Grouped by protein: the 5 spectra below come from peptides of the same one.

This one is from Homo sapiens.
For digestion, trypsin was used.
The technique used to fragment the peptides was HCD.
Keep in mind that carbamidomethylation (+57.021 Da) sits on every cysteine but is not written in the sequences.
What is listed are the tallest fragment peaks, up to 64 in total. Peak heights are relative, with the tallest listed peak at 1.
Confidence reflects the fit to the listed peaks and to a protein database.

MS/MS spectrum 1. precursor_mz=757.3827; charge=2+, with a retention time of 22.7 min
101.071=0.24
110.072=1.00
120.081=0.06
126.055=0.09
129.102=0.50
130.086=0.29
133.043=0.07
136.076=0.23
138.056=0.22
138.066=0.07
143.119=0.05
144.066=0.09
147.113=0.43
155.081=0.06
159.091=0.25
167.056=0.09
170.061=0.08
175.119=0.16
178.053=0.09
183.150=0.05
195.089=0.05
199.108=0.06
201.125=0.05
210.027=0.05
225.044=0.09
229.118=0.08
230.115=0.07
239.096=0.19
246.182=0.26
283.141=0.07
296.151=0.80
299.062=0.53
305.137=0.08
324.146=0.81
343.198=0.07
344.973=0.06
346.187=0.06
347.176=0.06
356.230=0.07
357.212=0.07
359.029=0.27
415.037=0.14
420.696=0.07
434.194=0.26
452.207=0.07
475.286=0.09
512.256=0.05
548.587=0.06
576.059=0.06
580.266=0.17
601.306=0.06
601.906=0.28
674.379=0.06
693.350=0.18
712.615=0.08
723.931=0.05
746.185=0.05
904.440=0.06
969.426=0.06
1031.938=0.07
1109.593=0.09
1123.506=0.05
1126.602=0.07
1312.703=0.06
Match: HWQQLM[+15.9949]QATQVK
How sure: near certain
Alternative assignments: n/a
Peak assignments: 101.071 -> immonium Q; 110.072 -> immonium H; 129.102 -> y1-H2O; 130.086 -> y1-NH3; 147.113 -> y1; 159.091 -> immonium W; 230.115 -> TQ internal; 246.182 -> y2; 296.151 -> a2; 324.146 -> b2; 356.230 -> y3-H2O; 357.212 -> y3-NH3; 420.696 -> b6++; 434.194 -> b3-H2O; 452.207 -> b3; 475.286 -> y4; 580.266 -> b4; 674.379 -> y6; 693.350 -> b5; 904.440 -> b7-CH4SO; 1123.506 -> b9-NH3; 1312.703 -> y11-CH4SO

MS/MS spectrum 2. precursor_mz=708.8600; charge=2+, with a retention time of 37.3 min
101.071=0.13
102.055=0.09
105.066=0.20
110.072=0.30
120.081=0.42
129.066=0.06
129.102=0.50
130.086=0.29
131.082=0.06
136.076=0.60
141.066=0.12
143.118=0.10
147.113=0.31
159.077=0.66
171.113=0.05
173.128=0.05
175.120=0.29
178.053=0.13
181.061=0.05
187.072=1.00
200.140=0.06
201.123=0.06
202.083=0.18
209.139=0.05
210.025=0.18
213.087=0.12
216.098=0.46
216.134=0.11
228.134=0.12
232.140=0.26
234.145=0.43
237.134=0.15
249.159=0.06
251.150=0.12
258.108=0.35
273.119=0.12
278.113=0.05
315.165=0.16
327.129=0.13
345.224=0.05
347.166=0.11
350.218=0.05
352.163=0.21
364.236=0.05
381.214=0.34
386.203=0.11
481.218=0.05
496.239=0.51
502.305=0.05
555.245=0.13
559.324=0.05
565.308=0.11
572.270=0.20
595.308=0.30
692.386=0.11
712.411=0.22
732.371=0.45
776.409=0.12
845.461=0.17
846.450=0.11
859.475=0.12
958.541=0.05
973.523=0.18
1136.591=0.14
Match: DAASNLIHVN[+0.9840]FSK
How sure: near certain
Alternative assignments: n/a
Peak assignments: 110.072 -> immonium H; 120.081 -> immonium F; 129.102 -> y1-H2O; 130.086 -> y1-NH3; 147.113 -> y1; 159.077 -> a2; 187.072 -> b2; 200.140 -> NL-CO internal; 202.083 -> SN internal; 209.139 -> HV-CO internal; 216.134 -> y2-H2O; 228.134 -> NL internal; 234.145 -> y2; 237.134 -> HV internal; 251.150 -> IH internal; 258.108 -> b3; 273.119 -> ASN internal; 315.165 -> SNL internal; 327.129 -> b4-H2O; 350.218 -> IHV internal; 352.163 -> HVN[+0.9840] internal; 364.236 -> LIH internal; 381.214 -> y3; 386.203 -> ASNL internal; 496.239 -> y4; 555.245 -> b6-NH3; 572.270 -> b6; 595.308 -> y5; 732.371 -> y6; 845.461 -> y7; 958.541 -> y8

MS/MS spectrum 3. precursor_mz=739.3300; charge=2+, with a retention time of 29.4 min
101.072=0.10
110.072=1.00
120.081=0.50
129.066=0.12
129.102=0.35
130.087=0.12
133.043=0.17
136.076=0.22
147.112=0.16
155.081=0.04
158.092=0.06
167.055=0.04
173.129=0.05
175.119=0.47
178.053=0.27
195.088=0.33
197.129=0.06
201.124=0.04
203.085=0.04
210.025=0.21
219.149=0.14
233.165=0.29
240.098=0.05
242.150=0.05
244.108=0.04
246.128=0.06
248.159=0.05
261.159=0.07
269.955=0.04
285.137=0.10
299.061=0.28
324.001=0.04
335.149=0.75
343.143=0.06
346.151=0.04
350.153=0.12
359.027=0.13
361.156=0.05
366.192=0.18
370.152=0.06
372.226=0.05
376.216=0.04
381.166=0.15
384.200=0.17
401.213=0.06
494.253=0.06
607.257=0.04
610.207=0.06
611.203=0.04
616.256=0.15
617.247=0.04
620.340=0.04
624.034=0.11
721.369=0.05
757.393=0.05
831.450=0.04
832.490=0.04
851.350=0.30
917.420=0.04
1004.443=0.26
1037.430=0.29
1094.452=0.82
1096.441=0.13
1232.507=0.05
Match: VFHGWLQCDCR
How sure: near certain
Alternative assignments: n/a
Peak assignments: 101.072 -> immonium Q; 110.072 -> immonium H; 120.081 -> immonium F; 133.043 -> immonium C(cam); 158.092 -> y1-NH3; 175.119 -> y1; 195.088 -> HG internal; 219.149 -> a2; 242.150 -> LQ internal; 244.108 -> GW internal; 285.137 -> FH internal; 335.149 -> y2; 366.192 -> b3-H2O; 381.166 -> HGW internal; 384.200 -> b3; 494.253 -> HGWL internal; 607.257 -> y9-H2O++; 610.207 -> y4; 616.256 -> y9++; 851.350 -> y6; 1037.430 -> y7; 1094.452 -> y8

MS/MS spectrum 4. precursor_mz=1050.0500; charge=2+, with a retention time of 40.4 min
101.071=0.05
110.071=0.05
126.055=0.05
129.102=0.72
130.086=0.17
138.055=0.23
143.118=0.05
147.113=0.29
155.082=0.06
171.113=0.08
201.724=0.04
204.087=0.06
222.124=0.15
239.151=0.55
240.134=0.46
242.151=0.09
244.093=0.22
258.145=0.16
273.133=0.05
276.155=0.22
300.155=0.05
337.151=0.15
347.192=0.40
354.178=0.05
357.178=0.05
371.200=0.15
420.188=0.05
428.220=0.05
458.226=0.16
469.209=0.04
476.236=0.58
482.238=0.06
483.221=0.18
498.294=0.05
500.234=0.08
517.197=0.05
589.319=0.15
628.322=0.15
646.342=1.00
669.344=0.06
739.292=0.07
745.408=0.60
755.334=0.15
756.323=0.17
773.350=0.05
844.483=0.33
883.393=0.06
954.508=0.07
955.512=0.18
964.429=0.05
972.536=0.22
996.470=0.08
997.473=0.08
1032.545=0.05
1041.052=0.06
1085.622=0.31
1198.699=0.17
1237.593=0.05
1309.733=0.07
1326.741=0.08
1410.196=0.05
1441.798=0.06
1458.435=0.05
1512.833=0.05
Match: QKNESADQLIQVVGIEAEK
How sure: near certain
Alternative assignments: n/a
Peak assignments: 101.071 -> a1; 129.102 -> y1-H2O; 130.086 -> y1-NH3; 143.118 -> GI-CO internal; 147.113 -> y1; 171.113 -> GI internal; 239.151 -> b2-H2O; 240.134 -> b2-NH3; 242.151 -> QL internal; 244.093 -> NE internal; 258.145 -> y2-H2O; 276.155 -> y2; 300.155 -> GIE internal; 347.192 -> y3; 354.178 -> b3-NH3; 357.178 -> DQL internal; 371.200 -> b3; 458.226 -> y4-H2O; 476.236 -> y4; 482.238 -> b4-H2O; 483.221 -> b4-NH3; 589.319 -> y5; 628.322 -> b11++; 646.342 -> y6; 669.344 -> b12-NH3++; 745.408 -> y7; 755.334 -> b7-H2O; 756.323 -> b7-NH3; 773.350 -> b7; 844.483 -> y8; 883.393 -> b8-H2O; 955.512 -> y9-NH3; 972.536 -> y9; 996.470 -> b9-H2O; 997.473 -> b9-NH3; 1041.052 -> parent-H2O++; 1085.622 -> y10; 1198.699 -> y11; 1309.733 -> y12-NH3; 1441.798 -> y13; 1512.833 -> y14

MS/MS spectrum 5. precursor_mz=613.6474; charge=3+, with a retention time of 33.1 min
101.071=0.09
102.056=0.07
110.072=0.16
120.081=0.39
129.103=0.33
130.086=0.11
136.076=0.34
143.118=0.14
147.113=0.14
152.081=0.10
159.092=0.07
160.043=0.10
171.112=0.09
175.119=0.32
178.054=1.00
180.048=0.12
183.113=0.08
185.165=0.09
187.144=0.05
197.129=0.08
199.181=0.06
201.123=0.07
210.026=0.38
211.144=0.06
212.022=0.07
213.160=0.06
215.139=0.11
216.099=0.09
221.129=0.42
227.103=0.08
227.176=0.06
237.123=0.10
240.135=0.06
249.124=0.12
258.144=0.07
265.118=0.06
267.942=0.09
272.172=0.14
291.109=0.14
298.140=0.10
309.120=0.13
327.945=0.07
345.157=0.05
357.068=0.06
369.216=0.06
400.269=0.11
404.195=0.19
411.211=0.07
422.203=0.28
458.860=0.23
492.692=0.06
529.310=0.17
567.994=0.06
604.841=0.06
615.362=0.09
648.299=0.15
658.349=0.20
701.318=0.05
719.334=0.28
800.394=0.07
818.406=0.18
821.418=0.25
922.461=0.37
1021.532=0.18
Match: [+42.0106]-HEIPEAVVTYEEKPR
How sure: near certain
Alternative assignments: n/a
Peak assignments: 102.056 -> immonium E; 110.072 -> immonium H; 136.076 -> immonium Y; 143.118 -> AV-CO internal; 152.081 -> a1; 171.112 -> AV internal; 175.119 -> y1; 183.113 -> VT-H2O internal; 201.123 -> VT internal; 211.144 -> IP internal; 227.103 -> PE internal; 237.123 -> TY-CO internal; 240.135 -> EK-H2O internal; 258.144 -> EK internal; 265.118 -> TY internal; 272.172 -> y2; 291.109 -> b2-H2O; 298.140 -> PEA internal; 309.120 -> b2; 400.269 -> y3; 404.195 -> b3-H2O; 411.211 -> y6++; 422.203 -> b3; 529.310 -> y4; 648.299 -> b5; 658.349 -> y5; 701.318 -> b6-H2O; 719.334 -> b6; 800.394 -> b7-H2O; 818.406 -> b7; 821.418 -> y6; 922.461 -> y7; 1021.532 -> y8

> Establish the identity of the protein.
Dynein axonemal heavy chain 17 (DNAH17, Q9UFH2).